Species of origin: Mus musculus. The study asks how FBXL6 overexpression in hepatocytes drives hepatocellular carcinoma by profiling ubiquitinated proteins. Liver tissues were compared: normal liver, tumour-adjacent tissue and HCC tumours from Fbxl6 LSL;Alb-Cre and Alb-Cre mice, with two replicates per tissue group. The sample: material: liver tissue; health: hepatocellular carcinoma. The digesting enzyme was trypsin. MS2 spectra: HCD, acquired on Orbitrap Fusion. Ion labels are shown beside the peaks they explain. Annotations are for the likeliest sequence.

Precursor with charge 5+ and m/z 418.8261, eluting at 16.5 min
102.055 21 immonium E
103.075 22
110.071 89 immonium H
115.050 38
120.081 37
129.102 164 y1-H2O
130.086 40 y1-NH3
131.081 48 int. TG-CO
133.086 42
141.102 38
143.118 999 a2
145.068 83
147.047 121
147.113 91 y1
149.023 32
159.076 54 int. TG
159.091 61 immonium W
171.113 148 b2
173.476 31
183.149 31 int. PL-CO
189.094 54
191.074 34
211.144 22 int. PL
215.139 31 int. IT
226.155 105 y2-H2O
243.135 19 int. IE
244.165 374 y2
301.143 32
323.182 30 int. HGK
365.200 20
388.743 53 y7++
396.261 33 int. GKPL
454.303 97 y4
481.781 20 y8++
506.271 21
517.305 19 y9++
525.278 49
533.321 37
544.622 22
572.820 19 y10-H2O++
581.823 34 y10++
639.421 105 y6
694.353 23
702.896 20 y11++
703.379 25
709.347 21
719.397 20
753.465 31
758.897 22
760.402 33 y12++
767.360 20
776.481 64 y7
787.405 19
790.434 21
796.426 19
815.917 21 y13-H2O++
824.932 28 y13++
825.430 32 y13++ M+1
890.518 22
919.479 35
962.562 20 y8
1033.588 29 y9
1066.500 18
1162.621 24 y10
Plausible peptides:
1) GITGIEDK[GG]EAWHGKPLPK (confident, 99%)
Mods: a diglycine remnant of ubiquitin on K8
Calculated monoisotopic mass: 2089.0956 Da
Explained intensity: 75%
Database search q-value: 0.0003
Precursor neutral mass: 2089.094 Da
Residues whose order the peaks leave open: G1-I2, T3-I5, G13-K14, P15-L16